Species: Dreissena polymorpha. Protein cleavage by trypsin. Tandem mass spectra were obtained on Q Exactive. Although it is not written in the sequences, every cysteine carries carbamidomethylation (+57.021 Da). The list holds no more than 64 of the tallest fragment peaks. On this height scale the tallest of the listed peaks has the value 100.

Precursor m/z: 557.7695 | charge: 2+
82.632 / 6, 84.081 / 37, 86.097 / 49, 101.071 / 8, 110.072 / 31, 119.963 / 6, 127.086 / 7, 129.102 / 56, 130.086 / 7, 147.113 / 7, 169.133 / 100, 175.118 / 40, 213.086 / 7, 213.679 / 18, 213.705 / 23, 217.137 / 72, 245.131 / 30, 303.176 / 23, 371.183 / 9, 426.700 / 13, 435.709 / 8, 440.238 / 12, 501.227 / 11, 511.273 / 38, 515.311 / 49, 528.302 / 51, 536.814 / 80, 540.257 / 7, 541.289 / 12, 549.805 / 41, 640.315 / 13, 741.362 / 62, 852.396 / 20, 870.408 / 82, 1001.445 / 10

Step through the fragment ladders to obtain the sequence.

The precursor is at m/z 557.7695, its charge is 2+, and its neutral mass is 1113.524 Da.

y series from the C-terminal end, starting value H2O + H+ (19.018):
y1 175.118: +156.100 = R
y(n) 303.176: +128.058 = a gap (could be Q, or A + G, in either order)
y(n) 440.238: +137.062 = H
y(n) 511.273: +71.035 = A
y(n) 640.315: +129.042 = E
y(n) 741.362: +101.047 = T
y(n) 870.408: +129.046 = E
y(n) 1001.445: +131.037 = M
From the last y ion to the intact peptide (MH+): 113.09 = L/I

Together the steps give LMETEAH<gap 128.058>R, with each open stretch written as its mass. I and L are not distinguished.

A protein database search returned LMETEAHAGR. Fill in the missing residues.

128.058: AG, 128.059 by calculation
The whole peptide comes to 1113.524 Da, against 1113.524 measured.

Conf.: 99%
Identified fragments: 86.097 = imm. L/I | 110.072 = imm. H | 175.118 = y1 | 217.137 = a2 | 245.131 = b2 | 303.176 = y3 | 371.183 = y7^2+ | 426.700 = y8-H2O^2+ | 435.709 = y8^2+ | 440.238 = y4 | 501.227 = y9^2+ | 511.273 = y5 | 640.315 = y6 | 741.362 = y7 | 852.396 = y8-H2O | 870.408 = y8 | 1001.445 = y9